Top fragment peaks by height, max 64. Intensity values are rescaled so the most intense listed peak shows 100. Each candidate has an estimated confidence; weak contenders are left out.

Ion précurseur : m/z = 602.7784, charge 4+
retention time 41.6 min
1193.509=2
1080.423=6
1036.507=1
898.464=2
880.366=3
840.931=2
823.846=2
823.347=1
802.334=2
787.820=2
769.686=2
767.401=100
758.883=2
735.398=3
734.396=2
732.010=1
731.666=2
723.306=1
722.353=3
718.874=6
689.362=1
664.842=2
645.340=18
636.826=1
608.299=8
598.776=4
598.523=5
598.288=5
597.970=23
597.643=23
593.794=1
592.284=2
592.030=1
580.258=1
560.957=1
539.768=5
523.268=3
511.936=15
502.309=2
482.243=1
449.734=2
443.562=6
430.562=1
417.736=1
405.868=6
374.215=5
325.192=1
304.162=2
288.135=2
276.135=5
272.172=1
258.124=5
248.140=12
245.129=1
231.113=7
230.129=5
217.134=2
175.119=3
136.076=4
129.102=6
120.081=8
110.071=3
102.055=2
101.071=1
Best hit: TNERDEGYDLHDEANFKQAR (99%)
Mods: none
Chemical formula: C100H150N32O38
Backbone bonds with an ion: 15 of 19
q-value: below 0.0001
Residues the ladder does not order: E3-D5, E6-G7, Q18-A19
Peak labels: y1 = 175.119, y3 = 374.215, y4 = 502.309, y5^2+ = 325.192, y5^3+ = 217.134, y7^2+ = 417.736, y9^2+ = 539.768, y10^2+ = 608.299, y10^3+ = 405.868, y11^2+ = 664.842, y11^3+ = 443.562, y12^2+ = 722.353, y15^3+ = 598.288, y18^3+ = 731.666, y19^3+ = 769.686, b7 = 802.334, b9 = 1080.423, b10 = 1193.509, b12^2+ = 723.306, b13^2+ = 787.820, b14^2+ = 823.347, b15^2+ = 880.366, p-17^4+ = 598.523, imm Q = 101.071, imm E = 102.055, imm H = 110.071, imm F = 120.081, imm Y = 136.076, p-17^4+ isotope = 598.776, b14^2+ isotope = 823.846

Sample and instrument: The enzyme used for digestion was trypsin. The spectra come from Orbitrap Exploris 480, and fragmentation was by HCD.